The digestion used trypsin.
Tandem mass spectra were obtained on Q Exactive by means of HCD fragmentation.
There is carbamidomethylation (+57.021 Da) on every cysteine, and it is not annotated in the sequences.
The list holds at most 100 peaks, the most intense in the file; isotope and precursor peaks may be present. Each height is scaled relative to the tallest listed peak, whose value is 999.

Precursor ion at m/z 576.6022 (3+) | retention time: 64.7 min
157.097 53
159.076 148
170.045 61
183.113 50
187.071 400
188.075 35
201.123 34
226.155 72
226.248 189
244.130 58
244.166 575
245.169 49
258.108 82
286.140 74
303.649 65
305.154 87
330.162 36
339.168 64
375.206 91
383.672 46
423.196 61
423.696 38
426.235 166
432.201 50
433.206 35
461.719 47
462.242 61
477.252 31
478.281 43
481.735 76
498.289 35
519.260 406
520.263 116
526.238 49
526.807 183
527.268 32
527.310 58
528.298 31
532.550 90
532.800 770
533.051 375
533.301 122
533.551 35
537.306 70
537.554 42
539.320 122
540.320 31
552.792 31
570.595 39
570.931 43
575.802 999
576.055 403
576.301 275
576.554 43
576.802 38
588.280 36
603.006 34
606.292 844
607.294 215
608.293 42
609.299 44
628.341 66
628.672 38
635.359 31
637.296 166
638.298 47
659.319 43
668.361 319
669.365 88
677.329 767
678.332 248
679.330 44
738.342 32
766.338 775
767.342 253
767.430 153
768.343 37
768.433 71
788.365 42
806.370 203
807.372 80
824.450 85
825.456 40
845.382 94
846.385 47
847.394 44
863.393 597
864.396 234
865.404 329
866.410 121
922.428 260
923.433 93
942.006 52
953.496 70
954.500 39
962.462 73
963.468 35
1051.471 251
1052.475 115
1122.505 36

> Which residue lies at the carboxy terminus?
The residue is lysine (K).

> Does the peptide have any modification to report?
Yes. On the peptide: phosphorylation on S3.

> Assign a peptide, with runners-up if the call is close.
KDS[+79.9663]IIEVGEASGSMPK
P(correct): 99%
Other contenders: none

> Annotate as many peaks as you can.
internal-VG: 157.10
internal-AS: 159.08
internal-GE: 187.07
internal-GE 13C: 188.08
y2-H2O: 226.16
b2: 244.13
y2: 244.17
y2 13C: 245.17
internal-GEA: 258.11
internal-EVG: 286.14
y6^2: 303.65
y7-H2O^2: 330.16
y7^2: 339.17
y3: 375.21
b6^2: 383.67
y9-H2O^2: 423.20
y9-H2O^2 13C: 423.70
b4-H3PO4: 426.24
y9^2: 432.20
b8^2: 461.72
y4: 462.24
b9-H3PO4^2: 477.25
y10^2: 481.74
y5: 519.26
y5 13C: 520.26
b9^2: 526.24
b5-H3PO4: 539.32
b5-H3PO4 13C: 540.32
parent-H2O^3: 570.60
parent-H2O^3 13C: 570.93
y6-H2O: 588.28
y6: 606.29
y6 13C: 607.29
y6 13C2: 608.29
a5: 609.30
b5: 637.30
b5 13C: 638.30
y7-H2O: 659.32
b6-H3PO4: 668.36
b6-H3PO4 13C: 669.37
y7: 677.33
y7 13C: 678.33
y7 13C2: 679.33
a6: 738.34
b6: 766.34
b6 13C: 767.34
b7-H3PO4: 767.43
b6 13C2: 768.34
b7-H3PO4 13C: 768.43
y8-H2O: 788.37
y8: 806.37
y8 13C: 807.37
b8-H3PO4: 824.45
b8-H3PO4 13C: 825.46
y9-H2O: 845.38
y9-H2O 13C: 846.39
y9-H2O 13C2: 847.39
y9: 863.39
parent^2: 864.40
b7: 865.40
b7 13C: 866.41
b8: 922.43
b8 13C: 923.43
b9-H3PO4: 953.50
b9-H3PO4 13C: 954.50
y10: 962.46
y10 13C: 963.47
b9: 1051.47
b9 13C: 1052.48
b10: 1122.51

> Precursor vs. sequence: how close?
m/z calculated: 576.6022. Resulting error: -0.1 ppm.

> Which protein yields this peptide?
Lysine-specific demethylase JMJ25 (JMJ25, Q9SSE9), residues 97 to 112; the same sequence is also encoded elsewhere (other genes: 4).